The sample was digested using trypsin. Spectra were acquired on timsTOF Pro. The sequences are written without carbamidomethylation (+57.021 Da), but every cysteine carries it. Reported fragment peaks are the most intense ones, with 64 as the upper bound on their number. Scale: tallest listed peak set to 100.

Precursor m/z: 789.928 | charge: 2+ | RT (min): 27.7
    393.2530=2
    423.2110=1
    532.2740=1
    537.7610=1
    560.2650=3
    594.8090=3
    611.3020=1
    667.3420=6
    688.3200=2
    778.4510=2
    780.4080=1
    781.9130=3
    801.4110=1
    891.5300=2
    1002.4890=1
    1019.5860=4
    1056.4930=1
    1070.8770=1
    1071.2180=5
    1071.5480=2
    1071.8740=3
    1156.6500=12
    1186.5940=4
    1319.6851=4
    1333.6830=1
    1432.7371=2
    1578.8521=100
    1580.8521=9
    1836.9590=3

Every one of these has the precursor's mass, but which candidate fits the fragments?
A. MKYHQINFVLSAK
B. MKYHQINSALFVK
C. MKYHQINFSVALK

The peptide is MKYHQINSALFVK (B). Count of matched b and y ions: 10 for A, 15 for B and 10 for C.

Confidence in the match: firm
Peaks accounted for: 393.2530 y3; 423.2110 b3; 532.2740 a4; 560.2650 b4; 667.3420 b11^2; 688.3200 b5; 778.4510 y7; 801.4110 b6; 891.5300 y8; 1002.4890 b8; 1019.5860 y9; 1056.4930 b9-NH3; 1156.6500 y10; 1186.5940 b10; 1319.6851 y11; 1333.6830 b11; 1432.7371 b12; 1578.8521 prec